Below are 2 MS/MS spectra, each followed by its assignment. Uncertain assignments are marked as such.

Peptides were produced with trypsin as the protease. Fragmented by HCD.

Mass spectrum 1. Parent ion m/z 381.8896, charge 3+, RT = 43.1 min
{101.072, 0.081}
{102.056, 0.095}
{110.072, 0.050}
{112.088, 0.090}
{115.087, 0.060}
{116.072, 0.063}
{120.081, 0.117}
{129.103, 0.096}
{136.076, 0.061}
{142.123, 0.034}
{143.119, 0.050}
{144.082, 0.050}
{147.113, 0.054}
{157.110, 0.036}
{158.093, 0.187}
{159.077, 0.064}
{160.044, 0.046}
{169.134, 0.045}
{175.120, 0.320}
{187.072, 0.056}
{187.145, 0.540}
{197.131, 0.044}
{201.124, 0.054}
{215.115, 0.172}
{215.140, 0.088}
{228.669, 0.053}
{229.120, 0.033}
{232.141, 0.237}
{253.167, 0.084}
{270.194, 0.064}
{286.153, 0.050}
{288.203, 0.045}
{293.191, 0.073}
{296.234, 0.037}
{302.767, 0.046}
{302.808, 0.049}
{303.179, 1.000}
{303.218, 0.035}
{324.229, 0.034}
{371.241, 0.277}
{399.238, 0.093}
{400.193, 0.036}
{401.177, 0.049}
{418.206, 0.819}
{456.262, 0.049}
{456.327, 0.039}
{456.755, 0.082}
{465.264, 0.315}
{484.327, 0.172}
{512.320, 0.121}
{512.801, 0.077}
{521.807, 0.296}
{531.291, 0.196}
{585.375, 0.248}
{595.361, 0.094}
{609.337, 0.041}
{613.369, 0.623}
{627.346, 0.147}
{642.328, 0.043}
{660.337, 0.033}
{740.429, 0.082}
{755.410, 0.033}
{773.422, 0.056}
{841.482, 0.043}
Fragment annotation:
- 175.120: y1 +R
- 232.141: y2 +G
- 418.206: y4 +AD
- 531.291: y5 +L
- 465.264: y8²⁺ +ERL
- 521.807: y9²⁺ +L
- 215.140: b2 +TL
- 613.369: b5 +ERL
- 157.110: y1-H2O
- 158.093: y1-NH3
- 215.115: y2-NH3
- 400.193: y4-H2O
- 401.177: y4-NH3
- 627.346: y6-NH3
- 456.262: y8-H2O²⁺
- 512.801: y9-H2O²⁺
- 197.131: b2-H2O
- 595.361: b5-H2O
- 187.145: a2
- 585.375: a5
- 159.077: internal AD-CO
- 187.072: internal AD
- 270.194: internal RL
- 286.153: internal ER
- 399.238: internal LER
- 512.320: internal LERL
- 102.056: immonium E
- 112.088: immonium R-NH3
Best hit: TLERLLADGR
Confidence: leaning, 75%
Other possibilities: TLERLLDAGR [doubtful, 20%]
Two adjacent residues could be the other way round.

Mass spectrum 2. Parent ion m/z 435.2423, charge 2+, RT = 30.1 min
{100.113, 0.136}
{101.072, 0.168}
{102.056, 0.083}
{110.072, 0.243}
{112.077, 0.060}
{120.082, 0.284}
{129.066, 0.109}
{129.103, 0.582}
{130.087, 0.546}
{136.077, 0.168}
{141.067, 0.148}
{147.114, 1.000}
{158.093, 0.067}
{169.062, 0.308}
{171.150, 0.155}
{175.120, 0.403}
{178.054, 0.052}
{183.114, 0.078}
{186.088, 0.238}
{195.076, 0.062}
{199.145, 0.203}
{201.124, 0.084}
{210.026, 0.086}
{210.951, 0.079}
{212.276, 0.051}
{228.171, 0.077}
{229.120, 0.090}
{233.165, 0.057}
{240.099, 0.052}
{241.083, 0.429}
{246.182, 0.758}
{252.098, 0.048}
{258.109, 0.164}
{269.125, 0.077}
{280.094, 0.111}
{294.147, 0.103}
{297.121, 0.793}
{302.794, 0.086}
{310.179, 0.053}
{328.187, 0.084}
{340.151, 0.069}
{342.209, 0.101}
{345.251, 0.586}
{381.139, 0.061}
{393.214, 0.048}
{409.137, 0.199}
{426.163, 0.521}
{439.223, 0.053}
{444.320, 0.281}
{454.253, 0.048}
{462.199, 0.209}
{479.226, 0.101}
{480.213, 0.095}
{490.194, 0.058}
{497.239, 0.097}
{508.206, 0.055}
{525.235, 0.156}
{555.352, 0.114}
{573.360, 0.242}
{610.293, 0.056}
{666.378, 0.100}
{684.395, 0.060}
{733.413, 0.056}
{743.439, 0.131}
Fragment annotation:
- 147.114: y1 +K
- 246.182: y2 +V
- 345.251: y3 +V
- 444.320: y4 +V
- 573.360: y5 +E
- 169.062: b2 +[-17.0265]-QG
- 297.121: b3 +Q
- 426.163: b4 +E
- 525.235: b5 +V
- 129.103: y1-H2O
- 130.087: y1-NH3
- 228.171: y2-H2O
- 555.352: y5-H2O
- 684.395: y6-NH3
- 342.209: y6-H2O²⁺
- 280.094: b3-NH3
- 409.137: b4-NH3
- 508.206: b5-NH3
- 141.067: a2
- 269.125: a3
- 497.239: a5
- 158.093: internal GQ-CO
- 171.150: internal VV-CO
- 186.088: internal GQ
- 199.145: internal VV
- 201.124: internal EV-CO
- 229.120: internal EV
- 240.099: internal QE-H2O
- 258.109: internal QE
- 310.179: internal EVV-H2O
- 328.187: internal EVV
- 101.072: immonium Q
- 102.056: immonium E
Best hit: [-17.0265]-QGQEVVVK
Confidence: confident, 99%
Molecular formula: C38H64N10O13
Mass error: +5.3 ppm
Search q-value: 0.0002